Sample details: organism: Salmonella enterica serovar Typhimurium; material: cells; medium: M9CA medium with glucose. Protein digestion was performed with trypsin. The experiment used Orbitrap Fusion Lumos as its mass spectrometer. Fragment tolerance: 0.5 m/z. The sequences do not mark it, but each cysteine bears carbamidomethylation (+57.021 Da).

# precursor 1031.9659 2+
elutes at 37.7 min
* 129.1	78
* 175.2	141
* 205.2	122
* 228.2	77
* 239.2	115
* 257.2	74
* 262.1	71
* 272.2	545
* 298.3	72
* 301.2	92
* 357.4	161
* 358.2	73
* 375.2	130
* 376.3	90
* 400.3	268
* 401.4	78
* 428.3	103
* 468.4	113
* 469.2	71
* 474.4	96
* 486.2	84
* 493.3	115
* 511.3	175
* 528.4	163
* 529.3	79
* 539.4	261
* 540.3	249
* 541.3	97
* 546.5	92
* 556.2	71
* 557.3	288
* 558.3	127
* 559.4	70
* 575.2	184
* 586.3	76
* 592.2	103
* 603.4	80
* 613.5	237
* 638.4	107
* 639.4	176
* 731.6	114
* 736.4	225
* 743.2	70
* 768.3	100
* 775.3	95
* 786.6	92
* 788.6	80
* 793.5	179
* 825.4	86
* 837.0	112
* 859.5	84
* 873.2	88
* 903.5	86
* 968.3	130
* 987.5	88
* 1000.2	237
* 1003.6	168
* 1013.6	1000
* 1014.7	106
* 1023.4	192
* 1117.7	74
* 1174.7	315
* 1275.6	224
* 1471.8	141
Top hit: no confident match